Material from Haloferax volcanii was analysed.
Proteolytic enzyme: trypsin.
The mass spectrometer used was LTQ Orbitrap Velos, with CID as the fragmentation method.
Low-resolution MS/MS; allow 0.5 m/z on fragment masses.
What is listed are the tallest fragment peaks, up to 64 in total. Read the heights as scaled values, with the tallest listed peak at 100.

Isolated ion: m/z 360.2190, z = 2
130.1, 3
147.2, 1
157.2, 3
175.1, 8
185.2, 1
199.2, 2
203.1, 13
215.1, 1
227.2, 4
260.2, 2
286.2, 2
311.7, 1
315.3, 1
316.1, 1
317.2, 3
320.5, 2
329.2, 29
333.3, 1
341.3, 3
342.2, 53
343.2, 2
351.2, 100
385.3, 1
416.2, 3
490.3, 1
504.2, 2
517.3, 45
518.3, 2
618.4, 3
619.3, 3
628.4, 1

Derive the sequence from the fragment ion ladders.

Taking the precursor at m/z 360.2190 with its charge of 2+, we get a neutral mass of 718.423 Da.

y series, read from the C-terminus, starting from water plus a proton (19.018):
y2 260.2: +241.2 = maybe K/Q + L/I; order not shown
y3 317.2: +57.0 = G
y4 416.2: +99.0 = V
y5 517.3: +101.1 = T
y6 618.4: +101.1 = T
From the final y ion to the whole peptide (MH+): 101.0 = T

These singly charged ions give only part of the sequence: TTTVG[241.2 Da].

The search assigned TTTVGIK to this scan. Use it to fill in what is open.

- IK: calculated 241.179, observed 241.2
Peptide mass: 718.423 Da (calculated).

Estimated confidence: very strong, 99%
Annotation: 130.1 [y1-NH3], 175.1 [a2], 203.1 [b2], 260.2 [y2], 317.2 [y3], 351.2 [parent-H2O++], 416.2 [y4], 517.3 [y5], 518.3 [y5 isotope], 618.4 [y6]